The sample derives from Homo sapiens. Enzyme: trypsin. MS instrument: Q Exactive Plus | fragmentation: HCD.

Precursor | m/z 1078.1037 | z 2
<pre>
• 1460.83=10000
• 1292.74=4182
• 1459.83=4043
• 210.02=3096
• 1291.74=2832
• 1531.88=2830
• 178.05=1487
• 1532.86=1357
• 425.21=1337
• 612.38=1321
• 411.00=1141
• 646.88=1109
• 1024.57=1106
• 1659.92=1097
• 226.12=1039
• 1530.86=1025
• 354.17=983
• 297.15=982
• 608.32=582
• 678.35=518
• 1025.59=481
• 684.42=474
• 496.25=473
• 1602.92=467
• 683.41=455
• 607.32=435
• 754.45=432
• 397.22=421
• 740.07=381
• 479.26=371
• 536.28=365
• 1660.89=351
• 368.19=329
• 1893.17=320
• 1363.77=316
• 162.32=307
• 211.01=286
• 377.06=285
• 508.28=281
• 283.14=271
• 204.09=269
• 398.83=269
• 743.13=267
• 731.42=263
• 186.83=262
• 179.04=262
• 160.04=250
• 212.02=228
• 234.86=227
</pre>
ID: SLAGPAGAAPAPGLGAAAAAPGALVR
Certainty: good
Alternatives: none close
Modifications: none | Monoisotopic mass: 2154.1909 Da | Backbone bonds with an ion: 7 of 25 | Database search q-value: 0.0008 | Source protein: Beta-1,3-N-acetylglucosaminyltransferase lunatic fringe (LFNG, Q8NES3) | Measured neutral mass: 2154.193 Da | Stretches of unproven order: S1-A8, P10-A11, P12-L14, G15-A18, P21-R26
Peak identities:
| m/z | ion |
|---|---|
| 226.12 | internal-AGP |
| 283.14 | internal-GPAG |
| 297.15 | internal-AGPA |
| 368.19 | internal-PAGAA |
| 479.26 | b6-H2O |
| 536.28 | b7-H2O |
| 607.32 | b8-H2O |
| 612.38 | y6 |
| 678.35 | b9-H2O |
| 683.41 | y7 |
| 754.45 | y8 |
| 1024.57 | y12 |
| 1291.74 | y15 |
| 1292.74 | y15 iso1 |
| 1459.83 | y17 |
| 1530.86 | y18 |